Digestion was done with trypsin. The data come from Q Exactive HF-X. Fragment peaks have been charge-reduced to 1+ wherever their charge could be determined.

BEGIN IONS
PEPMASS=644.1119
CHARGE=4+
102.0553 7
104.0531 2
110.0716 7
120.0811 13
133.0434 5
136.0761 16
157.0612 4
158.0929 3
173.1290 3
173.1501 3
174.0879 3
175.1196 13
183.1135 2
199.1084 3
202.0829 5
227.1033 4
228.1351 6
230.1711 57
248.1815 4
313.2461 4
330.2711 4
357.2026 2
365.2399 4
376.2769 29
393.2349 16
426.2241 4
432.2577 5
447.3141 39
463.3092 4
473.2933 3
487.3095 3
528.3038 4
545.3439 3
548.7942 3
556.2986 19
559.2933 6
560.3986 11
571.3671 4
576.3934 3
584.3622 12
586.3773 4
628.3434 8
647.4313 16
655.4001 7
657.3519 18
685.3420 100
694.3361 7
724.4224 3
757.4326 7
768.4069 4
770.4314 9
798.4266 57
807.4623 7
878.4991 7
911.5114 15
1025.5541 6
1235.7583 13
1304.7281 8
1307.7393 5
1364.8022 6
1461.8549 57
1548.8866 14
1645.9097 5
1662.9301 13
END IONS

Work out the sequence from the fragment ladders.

The precursor at m/z 644.1119, charge 4+, has a neutral mass of 2572.418 Da.

In the y series, reading runs from the C-terminus and begins at water plus a proton (19.018):
y1 376.2769: +357.2591 = K(+229.16)
y2 447.3141: +71.0372 = A
y3 560.3986: +113.0845 = L/I
y4 647.4313: +87.0327 = S
y5 807.4623: +160.0310 = C(+57.02)
y6 878.4991: +71.0368 = A
y7 1235.7583: +357.2592 = K(+229.16)
y8 1364.8022: +129.0439 = E
y9 1461.8549: +97.0527 = P
y10 1548.8866: +87.0317 = S
y11 1662.9301: +114.0435 = N
MH+ minus the last y ion: 910.50 = an open gap

b ladder, read from the N-terminal end, beginning with a proton (1.007):
b1 393.2349: +392.2276 = Y with the terminal +229.16
b2 556.2986: +163.0637 = Y
b3 685.3420: +129.0434 = E
b4 798.4266: +113.0846 = L/I
b5 911.5114: +113.0848 = L/I
b6 1025.5541: +114.0427 = N

The match is [+229.1629]-YYEILNSPEK[+229.1629]AC[+57.0215]SLAK[+229.1629] (calculated mass 2572.418 Da). The masses do not tell L from I, so that choice is not read from the ladders.

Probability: 99%
Explained peaks: 102.06 is immonium E, 133.04 is immonium C(cam), 136.08 is immonium Y, 174.09 is internal NS-CO, 199.11 is internal PE-CO, 202.08 is internal NS, 227.10 is internal PE, 228.14 is internal LN, 230.17 is tag ion, 365.24 is a1, 376.28 is y1, 393.23 is b1, 447.31 is y2, 487.31 is internal EK[+229.1629], 528.30 is a2, 556.30 is b2, 560.40 is y3, 584.36 is internal PEK[+229.1629], 647.43 is y4, 655.40 is internal PEK[+229.1629]A, 657.35 is a3, 685.34 is b3, 770.43 is a4, 798.43 is b4, 807.46 is y5, 878.50 is y6, 911.51 is b5, 1025.55 is b6, 1235.76 is y7, 1364.80 is y8, 1461.85 is y9, 1548.89 is y10, 1645.91 is y11-NH3, 1662.93 is y11